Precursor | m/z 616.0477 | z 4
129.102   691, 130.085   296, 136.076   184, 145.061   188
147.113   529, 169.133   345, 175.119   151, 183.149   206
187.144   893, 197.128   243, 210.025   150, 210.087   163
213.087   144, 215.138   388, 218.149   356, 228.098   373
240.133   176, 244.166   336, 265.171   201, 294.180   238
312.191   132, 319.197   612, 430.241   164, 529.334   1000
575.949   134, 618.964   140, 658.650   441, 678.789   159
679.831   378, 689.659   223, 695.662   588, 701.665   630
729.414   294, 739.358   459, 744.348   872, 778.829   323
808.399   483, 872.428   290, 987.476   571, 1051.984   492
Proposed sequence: GSTIETEQKEDRNEDAEPITAK (99%)
Chemical formula: C100H165N29O43; Theoretical neutral mass: 2460.1616 Da; Mass error: +0.0 ppm; Bonds covered: 13 of 21; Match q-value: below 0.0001; From protein: Protein enabled homolog (Enah, Q03173); Protein positions: 694-715; Protein's organism: Mus musculus; Observed mass: 2460.162 Da; Stretches of unproven order: G1-S2, T6-E7, D11-D15, A16-E17, P18-I19
Explained peaks:
ion	m/z
y1-H2O	129.102
y1-NH3	130.085
b2	145.061
y1	147.113
int TI-CO	187.144
int TI-H2O	197.128
int TI	215.138
y2	218.149
b3-H2O	228.098
y5++	265.171
int PIT-H2O	294.180
int PIT	312.191
y3	319.197
y5	529.334
y17+++	658.650
y12++	679.831
y18+++	701.665
y7	729.414
y19+++	739.358
y13++	744.348
y14++	808.399
y15++	872.428
y17++	987.476
y18++	1051.984

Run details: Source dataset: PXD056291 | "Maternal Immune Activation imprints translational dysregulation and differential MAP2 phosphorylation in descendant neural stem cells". Source species: Mus musculus. Conditions of this sample: material: neural stem cell line from fetal forebrain. Proteolytic enzyme: trypsin. Acquisition was done on Q Exactive.